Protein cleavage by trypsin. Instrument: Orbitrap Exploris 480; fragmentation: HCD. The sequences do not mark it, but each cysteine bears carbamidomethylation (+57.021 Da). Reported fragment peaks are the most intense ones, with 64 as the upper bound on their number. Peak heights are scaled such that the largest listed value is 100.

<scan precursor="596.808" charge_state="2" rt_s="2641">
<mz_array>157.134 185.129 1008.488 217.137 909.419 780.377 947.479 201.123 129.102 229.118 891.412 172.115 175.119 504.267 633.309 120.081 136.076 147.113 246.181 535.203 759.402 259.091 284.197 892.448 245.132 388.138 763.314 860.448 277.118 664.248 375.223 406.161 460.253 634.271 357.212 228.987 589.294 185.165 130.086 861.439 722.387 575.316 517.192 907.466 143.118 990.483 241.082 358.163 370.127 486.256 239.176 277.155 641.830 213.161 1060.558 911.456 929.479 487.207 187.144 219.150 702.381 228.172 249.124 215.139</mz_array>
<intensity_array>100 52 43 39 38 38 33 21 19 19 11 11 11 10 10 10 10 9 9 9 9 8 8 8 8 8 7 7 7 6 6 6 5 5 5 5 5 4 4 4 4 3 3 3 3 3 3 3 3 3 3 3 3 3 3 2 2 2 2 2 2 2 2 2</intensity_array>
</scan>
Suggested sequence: AIVEFEEEVK
Est. probability: 0.99
Modified residues: none
Intensity explained: 69%
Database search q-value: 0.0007
Precursor neutral mass: 1191.601 Da
Stretches of unproven order: A1-I2
Assigned peaks: 120.081 immonium F, 129.102 y1-18, 130.086 y1-17, 147.113 y1, 157.134 a2, 185.129 b2, 185.165 int(IV-28), 201.123 int(VE-28), 213.161 int(IV), 228.172 y2-18, 229.118 int(VE), 241.082 int(EE-18), 246.181 y2, 249.124 int(EF-28), 259.091 int(EE), 277.118 int(EF), 284.197 b3, 357.212 y3-18, 358.163 int(EEV), 370.127 int(EEE-18), 375.223 y3, 388.138 int(EEE), 406.161 int(EFE), 486.256 y4-18, 487.207 int(EEEV), 504.267 y4, 535.203 int(EFEE), 633.309 y5, 780.377 y6, 891.412 y7-18, 909.419 y7, 990.483 y8-18, 1008.488 y8